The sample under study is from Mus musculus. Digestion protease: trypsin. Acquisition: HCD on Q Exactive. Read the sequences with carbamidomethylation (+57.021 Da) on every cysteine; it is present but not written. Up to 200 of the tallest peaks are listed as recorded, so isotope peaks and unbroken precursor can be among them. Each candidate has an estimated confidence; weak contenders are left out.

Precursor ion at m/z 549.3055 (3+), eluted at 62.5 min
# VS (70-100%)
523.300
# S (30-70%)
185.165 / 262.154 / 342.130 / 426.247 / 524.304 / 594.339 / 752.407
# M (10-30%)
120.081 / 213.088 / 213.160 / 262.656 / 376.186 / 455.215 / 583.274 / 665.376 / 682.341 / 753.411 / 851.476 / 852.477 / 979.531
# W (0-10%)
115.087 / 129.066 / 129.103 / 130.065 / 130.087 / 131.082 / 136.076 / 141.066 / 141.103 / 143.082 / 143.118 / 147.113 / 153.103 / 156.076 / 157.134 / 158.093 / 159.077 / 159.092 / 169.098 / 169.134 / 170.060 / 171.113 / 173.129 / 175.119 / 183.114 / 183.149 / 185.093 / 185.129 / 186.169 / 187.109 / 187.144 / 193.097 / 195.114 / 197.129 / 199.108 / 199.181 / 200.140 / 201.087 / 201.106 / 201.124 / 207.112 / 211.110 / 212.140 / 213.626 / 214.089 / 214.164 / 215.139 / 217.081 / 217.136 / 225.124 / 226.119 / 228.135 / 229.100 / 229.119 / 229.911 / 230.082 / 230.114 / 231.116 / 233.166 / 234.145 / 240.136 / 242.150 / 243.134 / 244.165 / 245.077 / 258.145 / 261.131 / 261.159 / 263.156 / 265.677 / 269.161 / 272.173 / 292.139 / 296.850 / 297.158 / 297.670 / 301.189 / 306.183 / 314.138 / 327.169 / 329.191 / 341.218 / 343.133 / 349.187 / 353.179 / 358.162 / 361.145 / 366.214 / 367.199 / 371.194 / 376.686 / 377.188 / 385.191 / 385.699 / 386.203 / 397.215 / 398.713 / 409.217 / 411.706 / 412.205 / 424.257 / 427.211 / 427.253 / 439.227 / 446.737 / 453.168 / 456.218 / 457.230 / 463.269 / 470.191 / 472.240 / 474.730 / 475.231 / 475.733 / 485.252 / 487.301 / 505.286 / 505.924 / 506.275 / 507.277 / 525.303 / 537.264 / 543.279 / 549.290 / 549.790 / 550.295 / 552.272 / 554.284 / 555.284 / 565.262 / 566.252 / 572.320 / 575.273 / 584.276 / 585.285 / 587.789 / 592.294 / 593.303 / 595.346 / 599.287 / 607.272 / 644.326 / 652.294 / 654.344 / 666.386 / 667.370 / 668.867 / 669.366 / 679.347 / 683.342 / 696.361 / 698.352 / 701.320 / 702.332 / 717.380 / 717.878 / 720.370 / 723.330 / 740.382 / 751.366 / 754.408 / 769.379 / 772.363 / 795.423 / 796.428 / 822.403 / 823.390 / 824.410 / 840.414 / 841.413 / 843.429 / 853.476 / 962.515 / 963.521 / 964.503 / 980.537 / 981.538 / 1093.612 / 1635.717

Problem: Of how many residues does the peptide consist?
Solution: The peptide is 16 residues long.

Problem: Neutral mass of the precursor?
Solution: In daltons, 1644.895, from (m/z − 1.00728) × 3.

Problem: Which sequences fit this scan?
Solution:
- VLPDELQVSAAPPGPR | 99%

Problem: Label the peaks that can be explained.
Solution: internal AA-CO = 115.087 | internal SA-CO = 131.082 | internal SA-H2O = 141.066 | internal AP-CO = 141.103 | internal AA = 143.082 | y1-NH3 = 158.093 | internal SA = 159.077 | internal AP = 169.098 | y1 = 175.119 | internal PD-CO = 185.093 | a2 = 185.165 | a2 iso1 = 186.169 | internal VS = 187.109 | internal PP = 195.114 | internal QV-CO = 200.140 | internal PD = 213.088 | b2 = 213.160 | y4++ = 213.626 | internal PD iso1 = 214.089 | b2 iso1 = 214.164 | internal EL-CO = 215.139 | internal DE-CO = 217.081 | internal EL-H2O = 225.124 | internal QV = 228.135 | internal SAA = 230.114 | internal SAA iso1 = 231.116 | internal AAP = 240.136 | internal LQ = 242.150 | internal EL = 243.134 | internal DE = 245.077 | internal VSA = 258.145 | y5++ = 262.154 | y5++ iso1 = 262.656 | y5++ iso2 = 263.156 | y2 = 272.173 | y6++ = 297.670 | internal SAAP = 327.169 | y3 = 329.191 | internal LQV = 341.218 | internal PDE = 342.130 | internal PDE iso1 = 343.133 | internal PPGP = 349.187 | internal DEL = 358.162 | internal ELQ = 371.194 | internal QVSA = 386.203 | y4-NH3 = 409.217 | y4 = 426.247 | y4 iso1 = 427.253 | internal LPDE = 455.215 | internal LPDE iso1 = 456.218 | y5-NH3 = 506.275 | y5-NH3 iso1 = 507.277 | y5 = 523.300 | y5 iso1 = 524.304 | y5 iso2 = 525.303 | b5 = 554.284 | b5 iso1 = 555.284 | internal PDELQ = 583.274 | internal PDELQ iso1 = 584.276 | y6 = 594.339 | y6 iso1 = 595.346 | y7 = 665.376 | b6 = 667.370 | internal PDELQV = 682.341 | internal PDELQV iso1 = 683.342 | y14++ = 717.380 | y14++ iso1 = 717.878 | y8 = 752.407 | y8 iso1 = 753.411 | y8 iso2 = 754.408 | b7 = 795.423 | b7 iso1 = 796.428 | y9 = 851.476 | y9 iso1 = 852.477 | y9 iso2 = 853.476 | y10-NH3 = 962.515 | b9-H2O = 963.521 | b9-NH3 = 964.503 | y10 = 979.531 | y10 iso1 = 980.537 | y10 iso2 = 981.538

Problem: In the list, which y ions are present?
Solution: y1, y2, y3, y4, y5, y6, y7, y8, y9, y10 and y14.

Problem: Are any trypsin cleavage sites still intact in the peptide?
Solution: None.

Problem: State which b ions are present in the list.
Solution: b2, b5, b6 and b7.

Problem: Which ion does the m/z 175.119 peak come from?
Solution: Identity of m/z 175.119: y1 - the last residue (R), charge 1+.